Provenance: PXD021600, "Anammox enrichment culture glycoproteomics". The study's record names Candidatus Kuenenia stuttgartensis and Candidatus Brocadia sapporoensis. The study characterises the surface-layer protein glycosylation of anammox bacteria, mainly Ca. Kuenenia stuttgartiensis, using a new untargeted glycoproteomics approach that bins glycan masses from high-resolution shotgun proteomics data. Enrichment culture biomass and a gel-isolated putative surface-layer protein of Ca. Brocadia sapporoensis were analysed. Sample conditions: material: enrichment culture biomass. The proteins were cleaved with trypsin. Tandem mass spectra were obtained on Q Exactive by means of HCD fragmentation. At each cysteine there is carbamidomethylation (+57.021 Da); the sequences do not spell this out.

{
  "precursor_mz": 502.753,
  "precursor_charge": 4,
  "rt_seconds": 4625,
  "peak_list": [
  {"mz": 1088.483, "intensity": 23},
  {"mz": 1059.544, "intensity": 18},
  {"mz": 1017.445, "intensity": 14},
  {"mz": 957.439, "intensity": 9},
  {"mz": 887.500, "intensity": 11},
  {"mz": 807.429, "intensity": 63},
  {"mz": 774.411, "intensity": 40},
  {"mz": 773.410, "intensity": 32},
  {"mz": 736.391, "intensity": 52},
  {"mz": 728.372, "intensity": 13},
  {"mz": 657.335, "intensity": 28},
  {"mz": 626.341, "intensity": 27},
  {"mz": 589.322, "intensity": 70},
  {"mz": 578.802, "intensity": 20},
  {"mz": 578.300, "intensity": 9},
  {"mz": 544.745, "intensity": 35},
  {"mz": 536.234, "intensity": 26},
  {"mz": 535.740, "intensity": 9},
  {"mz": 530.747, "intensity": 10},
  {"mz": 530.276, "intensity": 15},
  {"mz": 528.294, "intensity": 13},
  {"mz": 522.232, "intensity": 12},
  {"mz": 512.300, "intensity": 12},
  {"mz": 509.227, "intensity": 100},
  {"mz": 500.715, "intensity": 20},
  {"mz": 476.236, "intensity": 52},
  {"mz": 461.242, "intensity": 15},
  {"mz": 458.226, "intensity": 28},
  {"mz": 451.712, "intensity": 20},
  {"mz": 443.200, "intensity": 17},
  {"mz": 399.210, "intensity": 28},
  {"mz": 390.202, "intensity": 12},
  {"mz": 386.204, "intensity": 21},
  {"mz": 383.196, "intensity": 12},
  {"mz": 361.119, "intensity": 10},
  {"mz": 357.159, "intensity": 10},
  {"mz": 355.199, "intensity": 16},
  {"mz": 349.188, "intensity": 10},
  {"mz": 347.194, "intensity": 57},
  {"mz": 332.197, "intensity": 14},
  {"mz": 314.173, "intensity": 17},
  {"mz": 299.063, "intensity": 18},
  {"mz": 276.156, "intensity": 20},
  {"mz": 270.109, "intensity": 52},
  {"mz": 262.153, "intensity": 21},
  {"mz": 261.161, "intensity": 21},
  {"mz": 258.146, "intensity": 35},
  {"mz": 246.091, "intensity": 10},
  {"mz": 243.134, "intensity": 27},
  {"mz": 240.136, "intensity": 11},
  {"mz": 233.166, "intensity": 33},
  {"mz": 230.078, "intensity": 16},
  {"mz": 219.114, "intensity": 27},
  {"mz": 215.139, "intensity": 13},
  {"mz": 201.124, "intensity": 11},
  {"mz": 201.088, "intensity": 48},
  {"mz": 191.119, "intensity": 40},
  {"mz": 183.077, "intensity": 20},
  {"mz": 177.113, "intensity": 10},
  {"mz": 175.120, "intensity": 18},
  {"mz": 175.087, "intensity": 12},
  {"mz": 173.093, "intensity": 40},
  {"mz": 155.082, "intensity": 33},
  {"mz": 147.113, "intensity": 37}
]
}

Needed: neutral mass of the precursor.
M = (m/z − 1.00728) × 4 = 2006.983 Da.

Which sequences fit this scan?
RKNEEMNDAIAFLEAEK
Conf.: very high

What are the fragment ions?
147.113 is y1, 173.093 is internal EA-CO, 183.077 is internal EA-H2O, 191.119 is internal AF-CO, 201.088 is internal EA, 215.139 is internal LE-CO, 219.114 is internal AF, 230.078 is internal ND, 233.166 is internal FL-CO, 243.134 is internal LE, 246.091 is internal MN, 258.146 is y2-H2O, 261.161 is internal FL, 276.156 is y2, 314.173 is internal LEA, 332.197 is internal IAF, 347.194 is y3, 361.119 is internal MND, 390.202 is internal FLE, 443.200 is b7-NH3 2+, 451.712 is b7 2+, 458.226 is y4-H2O, 461.242 is internal AFLE, 476.236 is y4, 500.715 is b8-NH3 2+, 509.227 is b8 2+, 528.294 is b4, 535.740 is b9-H2O 2+, 536.234 is b9-NH3 2+, 544.745 is b9 2+, 589.322 is y5, 657.335 is b5, 736.391 is y6, 807.429 is y7, 1017.445 is b8, 1088.483 is b9

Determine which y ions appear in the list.
y1, y2, y3, y4, y5, y6 and y7.